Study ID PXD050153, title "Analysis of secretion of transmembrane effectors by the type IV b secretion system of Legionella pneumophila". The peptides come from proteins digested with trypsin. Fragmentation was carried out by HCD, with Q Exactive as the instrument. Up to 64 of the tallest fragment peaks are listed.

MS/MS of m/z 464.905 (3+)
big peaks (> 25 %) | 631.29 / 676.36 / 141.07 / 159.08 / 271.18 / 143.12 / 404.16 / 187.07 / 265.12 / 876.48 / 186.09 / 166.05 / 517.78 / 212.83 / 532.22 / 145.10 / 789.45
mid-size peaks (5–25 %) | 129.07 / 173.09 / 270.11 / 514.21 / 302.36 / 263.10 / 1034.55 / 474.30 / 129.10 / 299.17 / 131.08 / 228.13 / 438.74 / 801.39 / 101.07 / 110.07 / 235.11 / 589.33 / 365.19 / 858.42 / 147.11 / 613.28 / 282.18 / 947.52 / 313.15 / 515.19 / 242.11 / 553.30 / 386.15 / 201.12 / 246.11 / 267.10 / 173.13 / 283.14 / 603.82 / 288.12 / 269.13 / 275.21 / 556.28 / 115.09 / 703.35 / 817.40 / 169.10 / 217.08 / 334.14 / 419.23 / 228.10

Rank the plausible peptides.
ADTASASLSDAQKK (prob. 99%)

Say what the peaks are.
147.11 = y1, 275.21 = y2, 474.30 = y4, 589.33 = y5, 676.36 = y6, 789.45 = y7, 876.48 = y8, 438.74 = y8(2+), 947.52 = y9, 1034.55 = y10, 517.78 = y10(2+), 553.30 = y11(2+), 603.82 = y12(2+), 187.07 = b2, 288.12 = b3, 129.10 = y1-H2O, 270.11 = b3-H2O, 159.08 = a2, 228.10 = internal SAS-H2O, 246.11 = internal SAS, 101.07 = Q immonium

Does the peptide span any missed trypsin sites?
Number missed: 1, directly after K13.

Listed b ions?
b2 and b3.

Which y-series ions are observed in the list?
y1, y2, y4, y5, y6, y7, y8, y9, y10, y11 and y12.

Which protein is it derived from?
27 kDa outer membrane protein (dsbA_2, A0A128ZWM7), residues 24 to 37 (shared; other genes: 2).